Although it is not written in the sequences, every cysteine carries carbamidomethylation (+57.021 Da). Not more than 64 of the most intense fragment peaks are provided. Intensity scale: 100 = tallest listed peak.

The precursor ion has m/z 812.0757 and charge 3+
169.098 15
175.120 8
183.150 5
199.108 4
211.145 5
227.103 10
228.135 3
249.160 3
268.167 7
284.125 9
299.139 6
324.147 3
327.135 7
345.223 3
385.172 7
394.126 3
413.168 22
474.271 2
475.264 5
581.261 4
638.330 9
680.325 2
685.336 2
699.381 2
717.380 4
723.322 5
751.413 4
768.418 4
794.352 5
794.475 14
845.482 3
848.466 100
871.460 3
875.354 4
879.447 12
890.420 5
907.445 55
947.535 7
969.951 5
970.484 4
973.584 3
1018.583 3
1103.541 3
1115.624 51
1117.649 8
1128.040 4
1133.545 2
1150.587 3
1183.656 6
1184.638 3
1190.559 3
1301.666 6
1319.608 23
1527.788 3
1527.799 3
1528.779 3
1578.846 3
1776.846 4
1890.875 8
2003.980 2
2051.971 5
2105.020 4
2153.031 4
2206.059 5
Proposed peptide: HWGLNDALPEGEPAVPLYTAGAR
Assignment confidence: very high, 99%
Could also be: nothing close
Organism: Enterobacter cloacae
Stretches of unproven order: H1-W2, G3-D6, A7-L8, P9-E10, P13-A14, T19-A22
Annotation: y8 (848.466), b8 (907.445), y11 (1115.624), b12 (1319.608), int(PEGE) (413.168), int(PA) (169.098), a8 (879.447), int(PE) (227.103), int(PEG) (284.125), y6 (638.330), y1 (175.120), int(PAV) (268.167), y9 (947.535), y5 (475.264), b8-NH3 (890.420), b6 (723.322), int(LP-CO) (183.150), int(LP) (211.145), y7 (751.413), int(PEGEPA) (581.261), int(PE-CO) (199.108), b2 (324.147), y15 isotope (1528.779), int(LN) (228.135), b11 (1190.559), y15 (1527.788), b10 (1133.545), y9++ (474.271)

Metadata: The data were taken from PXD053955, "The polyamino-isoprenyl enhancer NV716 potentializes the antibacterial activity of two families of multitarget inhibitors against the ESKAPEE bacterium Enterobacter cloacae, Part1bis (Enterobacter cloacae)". This one is from Enterobacter cloacae. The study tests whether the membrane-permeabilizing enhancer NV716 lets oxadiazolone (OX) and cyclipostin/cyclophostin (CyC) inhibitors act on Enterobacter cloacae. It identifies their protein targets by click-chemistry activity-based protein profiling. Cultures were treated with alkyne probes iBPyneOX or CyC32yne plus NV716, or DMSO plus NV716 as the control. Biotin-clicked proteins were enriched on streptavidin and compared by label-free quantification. Conditions of this sample: strain: ATCC 23355; material: cell lysate; extract: streptavidin enrichment of click-labelled proteins. Proteins were subjected to digestion with trypsin. The spectra were recorded on Q Exactive Plus. Fragments with a clear isotope pattern were recalculated as singly charged ions.